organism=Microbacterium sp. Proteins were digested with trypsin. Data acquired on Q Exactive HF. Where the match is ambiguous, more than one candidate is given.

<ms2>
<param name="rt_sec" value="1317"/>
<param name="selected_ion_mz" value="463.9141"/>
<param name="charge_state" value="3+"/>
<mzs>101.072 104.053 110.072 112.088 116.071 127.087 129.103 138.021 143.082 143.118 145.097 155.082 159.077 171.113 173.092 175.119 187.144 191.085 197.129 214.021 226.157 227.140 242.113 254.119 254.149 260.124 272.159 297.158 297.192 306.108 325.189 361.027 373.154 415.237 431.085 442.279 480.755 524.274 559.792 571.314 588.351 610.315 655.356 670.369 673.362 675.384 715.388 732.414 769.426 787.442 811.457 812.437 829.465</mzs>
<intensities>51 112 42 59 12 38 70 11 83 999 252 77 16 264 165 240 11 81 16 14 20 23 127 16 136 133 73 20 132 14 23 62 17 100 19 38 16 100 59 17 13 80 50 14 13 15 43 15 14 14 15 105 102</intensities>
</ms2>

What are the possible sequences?
GLTASMPGSSAVRR (confidence 99%)

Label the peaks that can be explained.
imm M 104.053
imm R-NH3 112.088
internal PG-CO 127.087
a2 143.118
internal TA-CO 145.097
internal PG 155.082
internal AS 159.077
b2 171.113
internal TA 173.092
y1 175.119
internal PGS 242.113
b3-H2O 254.149
internal TAS 260.124
b3 272.159
b4-H2O 325.189
internal SMPG 373.154
y8++ 415.237
y9++ 480.755
y10++ 524.274
y11++ 559.792
y12++ 610.315
y6 675.384
y7-NH3 715.388
y7 732.414
y8-H2O 811.457
y8-NH3 812.437
y8 829.465